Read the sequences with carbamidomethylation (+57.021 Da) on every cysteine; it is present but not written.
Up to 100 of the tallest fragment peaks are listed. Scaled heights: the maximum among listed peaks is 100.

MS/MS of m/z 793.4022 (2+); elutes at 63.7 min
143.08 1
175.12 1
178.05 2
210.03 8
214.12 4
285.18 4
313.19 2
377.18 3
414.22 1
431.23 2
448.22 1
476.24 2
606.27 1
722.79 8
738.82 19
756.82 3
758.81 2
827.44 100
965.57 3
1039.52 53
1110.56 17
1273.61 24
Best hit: AAAVYAPDPNAGALER
Confidence in the match: 0.90
Mods: none; Chemical formula: C69H108N20O23; Calculated monoisotopic mass: 1584.7896 Da; Error: +0.1 ppm; Intensity explained: 79%; Bond coverage: 7 of 15; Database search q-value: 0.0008; Protein's organism: Chlamydomonas reinhardtii; Observed mass: 1584.790 Da; Peptide ends: one end was not made by the enzyme
Identified fragments:
175.12,y1+
827.44,y8+
414.22,y8++
1039.52,y10+
1110.56,y11+
1273.61,y12+
143.08,b2+
214.12,b3+
313.19,b4+
476.24,b5+
431.23,internal VYAP

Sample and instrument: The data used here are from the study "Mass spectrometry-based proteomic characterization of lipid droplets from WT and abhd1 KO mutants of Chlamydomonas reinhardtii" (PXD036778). The biological source of the sample is Chlamydomonas reinhardtii. Conditions of this sample: material: isolated lipid droplets; treatment: nitrogen starvation; genotype: abhd1-1 knockout. Proteolytic enzyme: trypsin. The data come from Q Exactive HF.